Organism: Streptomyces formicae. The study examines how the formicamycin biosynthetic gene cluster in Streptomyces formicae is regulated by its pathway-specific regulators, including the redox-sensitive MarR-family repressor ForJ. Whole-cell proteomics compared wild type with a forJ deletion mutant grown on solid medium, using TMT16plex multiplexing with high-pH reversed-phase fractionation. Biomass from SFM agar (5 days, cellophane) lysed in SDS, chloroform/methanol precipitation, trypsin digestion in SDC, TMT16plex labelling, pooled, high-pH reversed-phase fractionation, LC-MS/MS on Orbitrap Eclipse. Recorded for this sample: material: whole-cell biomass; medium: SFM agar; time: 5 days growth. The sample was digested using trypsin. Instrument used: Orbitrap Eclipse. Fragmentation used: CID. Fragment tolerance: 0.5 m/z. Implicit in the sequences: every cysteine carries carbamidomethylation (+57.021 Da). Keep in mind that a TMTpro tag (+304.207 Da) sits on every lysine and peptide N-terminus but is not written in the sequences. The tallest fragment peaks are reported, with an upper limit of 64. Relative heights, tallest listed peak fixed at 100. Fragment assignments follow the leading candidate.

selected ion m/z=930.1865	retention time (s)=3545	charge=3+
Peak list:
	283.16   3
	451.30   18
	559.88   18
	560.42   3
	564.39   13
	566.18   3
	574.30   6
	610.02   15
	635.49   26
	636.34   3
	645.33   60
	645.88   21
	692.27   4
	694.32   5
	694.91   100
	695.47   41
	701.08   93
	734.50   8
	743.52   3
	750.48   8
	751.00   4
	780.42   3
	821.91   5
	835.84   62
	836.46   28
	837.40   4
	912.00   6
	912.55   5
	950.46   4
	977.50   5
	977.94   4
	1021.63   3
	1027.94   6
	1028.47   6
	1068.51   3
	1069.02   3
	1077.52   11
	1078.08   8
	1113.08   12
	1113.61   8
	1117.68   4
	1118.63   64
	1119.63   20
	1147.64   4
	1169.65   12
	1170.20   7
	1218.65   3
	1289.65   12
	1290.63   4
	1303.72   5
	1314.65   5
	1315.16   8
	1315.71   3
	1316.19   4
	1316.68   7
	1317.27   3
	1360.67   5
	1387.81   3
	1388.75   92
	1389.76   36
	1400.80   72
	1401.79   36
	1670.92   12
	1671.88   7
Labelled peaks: 451.30 y1, 564.39 y2, 635.49 y3, 734.50 y4, 1021.63 y7, 1118.63 y8, 559.88 y8^2, 1303.72 y10, 1400.80 y11, 701.08 y11^2, 750.48 y12^2, 1147.64 b8, 574.30 b8^2, 1218.65 b9, 610.02 b9^2, 1289.65 b10, 645.33 b10^2, 1388.75 b11, 694.91 b11^2, 743.52 b12^2, 1670.92 b14, 835.84 b14^2, 977.50 b17^2, 1027.94 b18^2, 1077.52 b19^2, 1113.08 b20^2, 912.55 y16-H2O^2, 1068.51 b19-H2O^2, 1169.65 b21^2 or y21-H2O^2, 636.34 y3 isotope, 1290.63 b10 isotope, 1389.76 b11 isotope, 1401.79 y11 isotope, 1671.88 b14 isotope
Candidate sequences:
#1 QRETAGAEAAVPGQPGETVAIK (prob. 0.99)
Modified residues: only the fixed ones; Theoretical neutral mass: 2787.5376 Da; Precursor error: +0.0 ppm; Matched intensity: 78%; Bonds covered: 12 of 21; Residues whose order the peaks leave open: Q1-E8, G13-Q14, G16-E17